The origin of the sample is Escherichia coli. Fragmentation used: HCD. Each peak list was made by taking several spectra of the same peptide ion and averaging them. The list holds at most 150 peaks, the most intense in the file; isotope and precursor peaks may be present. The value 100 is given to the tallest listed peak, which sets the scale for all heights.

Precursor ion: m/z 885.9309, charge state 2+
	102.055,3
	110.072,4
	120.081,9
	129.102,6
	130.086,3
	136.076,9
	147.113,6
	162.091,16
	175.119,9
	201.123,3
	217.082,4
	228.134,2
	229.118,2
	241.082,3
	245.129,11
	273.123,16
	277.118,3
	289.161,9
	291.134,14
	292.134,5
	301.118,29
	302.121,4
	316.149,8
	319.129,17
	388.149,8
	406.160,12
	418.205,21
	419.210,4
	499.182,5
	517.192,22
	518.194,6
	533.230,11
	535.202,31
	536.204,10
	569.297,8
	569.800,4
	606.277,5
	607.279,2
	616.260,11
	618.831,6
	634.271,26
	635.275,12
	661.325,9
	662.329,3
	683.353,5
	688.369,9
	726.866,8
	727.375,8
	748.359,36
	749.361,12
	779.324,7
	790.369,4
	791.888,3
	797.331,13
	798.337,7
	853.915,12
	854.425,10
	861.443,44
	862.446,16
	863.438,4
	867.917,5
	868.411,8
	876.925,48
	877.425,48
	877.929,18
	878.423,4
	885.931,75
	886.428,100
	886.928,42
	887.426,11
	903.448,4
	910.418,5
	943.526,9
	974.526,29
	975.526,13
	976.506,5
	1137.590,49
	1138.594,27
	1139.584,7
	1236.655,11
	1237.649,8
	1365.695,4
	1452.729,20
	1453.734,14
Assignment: (+42.01)-FESEVYILSKDEGGR
ID confidence: 99%
Calculated mass: 1769.8472 Da
Matched intensity: 89%
Backbone bonds with an ion: 12 of 14
Order not shown by the fragments: F1-E2
Fragment annotation: 102.055 (imm E), 120.081 (imm F), 136.076 (imm Y), 162.091 (a1), 175.119 (y1), 201.123 (LS internal), 217.082 (ES internal), 229.118 (EV internal), 289.161 (y3), 291.134 (a2), 292.134 (a2+i), 301.118 (b2-H2O), 302.121 (b2-H2O+i), 316.149 (SEV internal), 319.129 (b2), 388.149 (b3-H2O), 406.160 (b3), 418.205 (y4), 419.210 (y4+i), 517.192 (b4-H2O), 518.194 (b4-H2O+i), 533.230 (y5), 535.202 (b4), 536.204 (b4+i), 569.297 (y10^2), 569.800 (y10^2+i), 606.277 (a5), 607.279 (a5+i), 616.260 (b5-H2O), 618.831 (y11^2), 634.271 (b5), 635.275 (b5+i), 661.325 (y6), 662.329 (y6+i), 683.353 (y12^2), 726.866 (y13^2), 727.375 (y13^2+i), 748.359 (y7), 749.361 (y7+i), 779.324 (b6-H2O), 797.331 (b6), 798.337 (b6+i), 861.443 (y8), 862.446 (y8+i), 863.438 (y8+2i), 876.925 (prec-H2O^2), 877.425 (prec-H2O^2+i), 877.929 (prec-H2O^2+2i), 878.423 (prec-H2O^2+3i), 885.931 (prec^2), 886.428 (prec^2+i), 886.928 (prec^2+2i), 887.426 (prec^2+3i), 910.418 (b7), 974.526 (y9), 975.526 (y9+i), 1137.590 (y10), 1138.594 (y10+i), 1139.584 (y10+2i), 1236.655 (y11), 1237.649 (y11+i), 1365.695 (y12), 1452.729 (y13), 1453.734 (y13+i)